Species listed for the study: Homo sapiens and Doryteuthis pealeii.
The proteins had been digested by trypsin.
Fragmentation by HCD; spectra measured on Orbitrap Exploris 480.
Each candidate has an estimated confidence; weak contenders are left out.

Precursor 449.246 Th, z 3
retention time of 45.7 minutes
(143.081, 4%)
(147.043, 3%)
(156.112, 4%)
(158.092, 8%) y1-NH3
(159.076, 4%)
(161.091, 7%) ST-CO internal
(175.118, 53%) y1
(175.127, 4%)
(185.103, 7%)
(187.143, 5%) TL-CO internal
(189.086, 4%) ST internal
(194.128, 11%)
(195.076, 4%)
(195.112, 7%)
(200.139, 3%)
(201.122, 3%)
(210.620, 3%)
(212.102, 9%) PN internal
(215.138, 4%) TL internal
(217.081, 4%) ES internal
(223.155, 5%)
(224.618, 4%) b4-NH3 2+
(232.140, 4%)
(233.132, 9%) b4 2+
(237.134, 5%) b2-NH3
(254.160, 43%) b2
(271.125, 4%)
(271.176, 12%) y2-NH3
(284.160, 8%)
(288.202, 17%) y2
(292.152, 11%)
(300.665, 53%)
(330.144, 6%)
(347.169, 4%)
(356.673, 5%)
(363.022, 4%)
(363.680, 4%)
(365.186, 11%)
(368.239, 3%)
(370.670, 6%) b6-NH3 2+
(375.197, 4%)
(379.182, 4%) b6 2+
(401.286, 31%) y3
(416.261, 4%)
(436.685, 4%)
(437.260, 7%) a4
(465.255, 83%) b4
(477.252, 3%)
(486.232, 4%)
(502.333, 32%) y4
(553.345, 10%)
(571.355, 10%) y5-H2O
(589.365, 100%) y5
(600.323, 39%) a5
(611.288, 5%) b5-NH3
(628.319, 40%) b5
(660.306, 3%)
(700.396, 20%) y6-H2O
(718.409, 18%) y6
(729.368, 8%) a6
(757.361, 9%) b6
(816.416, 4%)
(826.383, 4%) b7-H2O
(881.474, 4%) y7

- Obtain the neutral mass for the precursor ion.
  The neutral mass is 1344.716 Da, from (m/z − 1.00728) × 3.

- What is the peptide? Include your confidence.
  PRPNYESTLIR (prob. 99%)

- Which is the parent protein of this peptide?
  Na+/K+ ATPase beta subunit (A4LAB0, Doryteuthis pealeii), residues 97 to 107.

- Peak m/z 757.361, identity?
  That peak, m/z 757.361, is b6: the first 6 residues (PRPNYE), charge 1+.

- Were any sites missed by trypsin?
  The peptide contains none.